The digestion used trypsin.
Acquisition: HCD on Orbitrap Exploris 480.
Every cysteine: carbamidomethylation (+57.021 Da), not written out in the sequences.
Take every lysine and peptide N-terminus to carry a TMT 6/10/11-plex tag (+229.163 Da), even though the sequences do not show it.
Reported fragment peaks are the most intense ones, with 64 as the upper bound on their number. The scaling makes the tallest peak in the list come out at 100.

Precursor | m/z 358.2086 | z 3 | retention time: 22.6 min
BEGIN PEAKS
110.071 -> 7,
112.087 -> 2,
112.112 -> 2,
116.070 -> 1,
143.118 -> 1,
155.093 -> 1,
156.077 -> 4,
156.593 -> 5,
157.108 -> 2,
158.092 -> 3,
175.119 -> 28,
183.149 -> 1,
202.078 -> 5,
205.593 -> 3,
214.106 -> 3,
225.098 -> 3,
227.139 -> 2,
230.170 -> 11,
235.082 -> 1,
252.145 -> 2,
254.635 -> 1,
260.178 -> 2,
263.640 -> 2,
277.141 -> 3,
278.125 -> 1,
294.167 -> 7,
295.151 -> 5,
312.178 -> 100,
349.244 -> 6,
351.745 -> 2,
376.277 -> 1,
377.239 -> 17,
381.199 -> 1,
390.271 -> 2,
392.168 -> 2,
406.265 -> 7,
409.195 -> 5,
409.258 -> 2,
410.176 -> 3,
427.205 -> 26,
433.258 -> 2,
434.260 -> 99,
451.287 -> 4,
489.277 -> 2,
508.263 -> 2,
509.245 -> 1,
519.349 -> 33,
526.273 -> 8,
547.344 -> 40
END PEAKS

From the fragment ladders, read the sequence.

The precursor's neutral mass is 1071.604 Da, given m/z 358.2086 and charge 3+.

y ions: C-terminus first, starting mass water plus a proton (19.018):
y1 175.119: +156.101 = R
y2 312.178: +137.059 = H
y3 427.205: +115.027 = a gap consistent with D
y4 526.273: +99.068 = V
Whole peptide (MH+) minus the last y ion: 546.34 = residues not identified by this step

In the b series, reading runs from the N-terminus and begins at a proton (1.007):
b1 377.239: +376.232 = F with the terminal +229.16
b2 434.260: +57.021 = G
b3 547.344: +113.084 = L/I

Reading, N- to C-terminus: FGLV(115.027 Da)HR (unresolved stretches are given as masses). Each L may be isoleucine.

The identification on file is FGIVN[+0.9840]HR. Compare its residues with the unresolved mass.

- N[+0.9840]: calculated 115.027, observed 115.027
Its calculated mass is 1071.603 Da, and the precursor gives 1071.604.

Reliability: firm
Fragment annotation:
immonium H 110.071
immonium R-NH3 112.087
y2(2+) 156.593
y1-H2O 157.108
y1-NH3 158.092
y1 175.119
y3-NH3(2+) 205.593
y3(2+) 214.106
tag ion 230.170
y4(2+) 263.640
y2-H2O 294.167
y2-NH3 295.151
y2 312.178
a1 349.244
b1 377.239
a2 406.265
y3-H2O 409.195
y3-NH3 410.176
y3 427.205
b2 434.260
y4-H2O 508.263
y4-NH3 509.245
a3 519.349
y4 526.273
b3 547.344